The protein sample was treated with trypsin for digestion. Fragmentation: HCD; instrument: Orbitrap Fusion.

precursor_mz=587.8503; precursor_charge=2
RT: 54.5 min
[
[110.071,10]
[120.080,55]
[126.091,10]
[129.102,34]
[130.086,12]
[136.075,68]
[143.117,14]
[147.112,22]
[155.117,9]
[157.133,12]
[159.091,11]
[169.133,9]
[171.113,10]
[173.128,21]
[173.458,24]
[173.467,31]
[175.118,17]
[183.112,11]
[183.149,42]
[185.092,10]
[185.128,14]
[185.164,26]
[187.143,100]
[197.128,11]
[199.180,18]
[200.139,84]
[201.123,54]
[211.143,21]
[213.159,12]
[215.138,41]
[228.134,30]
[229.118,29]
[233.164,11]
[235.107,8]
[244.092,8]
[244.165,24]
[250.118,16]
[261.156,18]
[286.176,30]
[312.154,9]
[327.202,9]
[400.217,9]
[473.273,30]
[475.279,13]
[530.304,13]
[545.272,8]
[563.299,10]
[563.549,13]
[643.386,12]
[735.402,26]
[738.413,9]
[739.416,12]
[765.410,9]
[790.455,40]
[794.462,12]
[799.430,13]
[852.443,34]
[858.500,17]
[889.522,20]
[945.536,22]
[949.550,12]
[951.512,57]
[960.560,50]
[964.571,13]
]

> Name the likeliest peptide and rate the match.
TIAVFINQIR, probability 99%

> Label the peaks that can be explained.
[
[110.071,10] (?)
[120.080,55] (imm. F)
[126.091,10] (?)
[129.102,34] (?)
[130.086,12] (?)
[136.075,68] (?)
[143.117,14] (?)
[147.112,22] (?)
[155.117,9] (?)
[157.133,12] (?)
[159.091,11] (?)
[169.133,9] (?)
[171.113,10] (?)
[173.128,21] (?)
[173.458,24] (?)
[173.467,31] (?)
[175.118,17] (y1)
[183.112,11] (?)
[183.149,42] (?)
[185.092,10] (?)
[185.128,14] (?)
[185.164,26] (?)
[187.143,100] (a2)
[197.128,11] (b2-H2O)
[199.180,18] (?)
[200.139,84] (?)
[201.123,54] (?)
[211.143,21] (?)
[213.159,12] (?)
[215.138,41] (b2)
[228.134,30] (?)
[229.118,29] (?)
[233.164,11] (?)
[235.107,8] (?)
[244.092,8] (?)
[244.165,24] (?)
[250.118,16] (?)
[261.156,18] (?)
[286.176,30] (b3)
[312.154,9] (?)
[327.202,9] (?)
[400.217,9] (?)
[473.273,30] (?)
[475.279,13] (?)
[530.304,13] (y4)
[545.272,8] (?)
[563.299,10] (?)
[563.549,13] (?)
[643.386,12] (y5)
[735.402,26] (?)
[738.413,9] (?)
[739.416,12] (?)
[765.410,9] (?)
[790.455,40] (y6)
[794.462,12] (?)
[799.430,13] (?)
[852.443,34] (?)
[858.500,17] (?)
[889.522,20] (y7)
[945.536,22] (?)
[949.550,12] (?)
[951.512,57] (?)
[960.560,50] (y8)
[964.571,13] (?)
]

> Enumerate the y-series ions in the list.
y1, y4, y5, y6, y7 and y8.